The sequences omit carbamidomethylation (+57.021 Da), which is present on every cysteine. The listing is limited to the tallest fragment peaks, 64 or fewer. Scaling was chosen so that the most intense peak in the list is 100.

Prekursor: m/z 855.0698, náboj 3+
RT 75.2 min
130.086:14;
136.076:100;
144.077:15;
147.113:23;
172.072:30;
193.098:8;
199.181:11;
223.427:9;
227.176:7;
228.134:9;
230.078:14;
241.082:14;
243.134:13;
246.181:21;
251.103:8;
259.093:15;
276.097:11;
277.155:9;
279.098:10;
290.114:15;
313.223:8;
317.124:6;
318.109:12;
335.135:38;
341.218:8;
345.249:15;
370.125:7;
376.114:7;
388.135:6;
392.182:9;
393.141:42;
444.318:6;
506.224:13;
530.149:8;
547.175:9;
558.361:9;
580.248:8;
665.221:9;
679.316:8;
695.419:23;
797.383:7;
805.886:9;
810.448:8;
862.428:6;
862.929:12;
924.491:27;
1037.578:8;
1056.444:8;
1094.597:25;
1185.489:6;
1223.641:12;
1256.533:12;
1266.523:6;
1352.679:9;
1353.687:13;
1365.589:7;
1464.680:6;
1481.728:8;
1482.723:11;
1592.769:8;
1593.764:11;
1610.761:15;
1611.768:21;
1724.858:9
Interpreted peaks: 147.11 = y1 +K; 246.18 = y2 +V; 345.25 = y3 +V; 444.32 = y4 +V; 558.36 = y5 +N; 695.42 = y6 +H; 810.45 = y7 +D; 924.49 = y8 +N; 1037.58 = y9 +I; 1094.60 = y10 +G; 1223.64 = y11 +E; 1352.68 = y12 +E; 1481.73 = y13 +E; 1610.76 = y14 +E; 805.89 = y14²⁺; 862.43 = y15²⁺ +I; 172.07 = b2 +NG; 335.14 = b3 +Y; 130.09 = y1-NH3; 1592.77 = y14-H2O; 317.12 = b3-H2O; 318.11 = b3-NH3; 547.18 = b5-NH3; 144.08 = a2; 199.18 = int(LI-CO); 227.18 = int(LI); 230.08 = int(ND); 241.08 = int(EE-H2O); 243.13 = int(IE); 251.10 = int(DY-CO); 259.09 = int(EE); 277.16 = int(YL); 279.10 = int(DY); 370.13 = int(EEE-H2O); 388.14 = int(EEE); 392.18 = int(DYL); 393.14 = int(YND); 506.22 = int(NDYL); 136.08 = imm. Y; 862.93 = y15²⁺ iso1; 1353.69 = y12 iso1; 1482.72 = y13 iso1; 1593.76 = y14-H2O iso1; 1611.77 = y14 iso1
Peptide call: NGYNDYLIEEEEGINDHNVVVK
Est. probability: 99%
Monoisotopic mass: 2562.1874 Da | Error: +0.1 ppm | Measured neutral mass: 2562.188 Da | Stretches of unproven order: N1-G2, N4-L7
Likely interfering peptide: LGGLLAEASSEEDFSGK [z=2] - 228.13 = b3; 341.22 = b4; 1056.44 = y10; 1185.49 = y11; 1256.53 = y12

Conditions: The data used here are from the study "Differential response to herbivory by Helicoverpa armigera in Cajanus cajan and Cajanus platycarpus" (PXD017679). The origin of the sample is Cajanus cajan. Recorded for this sample: material: leaf. Enzyme: trypsin. Mass spectrometer: Q Exactive HF.